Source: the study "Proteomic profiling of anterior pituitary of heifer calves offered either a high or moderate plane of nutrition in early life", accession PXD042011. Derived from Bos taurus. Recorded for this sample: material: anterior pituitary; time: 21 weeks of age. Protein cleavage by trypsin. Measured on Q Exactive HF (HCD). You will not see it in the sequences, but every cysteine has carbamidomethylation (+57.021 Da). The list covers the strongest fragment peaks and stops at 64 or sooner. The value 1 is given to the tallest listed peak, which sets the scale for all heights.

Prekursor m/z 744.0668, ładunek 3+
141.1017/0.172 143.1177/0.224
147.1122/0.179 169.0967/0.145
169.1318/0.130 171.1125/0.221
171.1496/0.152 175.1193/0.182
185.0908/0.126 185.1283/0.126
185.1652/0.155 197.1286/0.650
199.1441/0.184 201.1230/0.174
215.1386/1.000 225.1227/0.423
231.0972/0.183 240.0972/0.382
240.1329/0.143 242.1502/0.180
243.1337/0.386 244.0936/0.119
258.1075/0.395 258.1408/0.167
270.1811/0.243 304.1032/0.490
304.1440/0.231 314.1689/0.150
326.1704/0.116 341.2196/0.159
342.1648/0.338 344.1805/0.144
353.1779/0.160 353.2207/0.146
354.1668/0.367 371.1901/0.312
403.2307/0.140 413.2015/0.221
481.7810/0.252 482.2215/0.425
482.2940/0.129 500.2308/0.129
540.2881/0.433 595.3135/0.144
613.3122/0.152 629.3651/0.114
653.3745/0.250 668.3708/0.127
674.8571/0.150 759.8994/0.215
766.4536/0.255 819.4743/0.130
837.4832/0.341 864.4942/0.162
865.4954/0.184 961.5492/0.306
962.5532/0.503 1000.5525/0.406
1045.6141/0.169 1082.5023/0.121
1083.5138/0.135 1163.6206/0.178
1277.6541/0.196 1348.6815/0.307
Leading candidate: ELEQLVGIANYYALLHQQK (very high, 99%)
Modified residues: none | Calculated mass: 2229.1794 Da | Precursor error: -0.4 ppm | Matched intensity: 58% | Observed mass: 2229.179 Da | Stretches of unproven order: E1-L2, E3-Q4, G7-I8
Fragment ions: y1 = 147.1122 | y3 = 403.2307 | y4 = 540.2881 | y5 = 653.3745 | y6 = 766.4536 | y7 = 837.4832 | y8 = 1000.5525 | y9 = 1163.6206 | y10 = 1277.6541 | y11 = 1348.6815 | y11 2+ = 674.8571 | y13 2+ = 759.8994 | b2 = 243.1337 | b4 = 500.2308 | b5 = 613.3122 | y2-NH3 = 258.1408 | b2-H2O = 225.1227 | b3-H2O = 354.1668 | b4-H2O = 482.2215 | b5-H2O = 595.3135 | b8-H2O = 864.4942 | a2 = 215.1386 | a3 = 344.1805 | int. GI-CO = 143.1177 | int. GI = 171.1125 | int. IA = 185.1283 | int. EQ-H2O = 240.0972 | int. QL = 242.1502 | int. EQ = 258.1075 | int. LVG = 270.1811 | int. QLV = 341.2196 | int. LEQ-H2O = 353.1779 | int. LEQ = 371.1901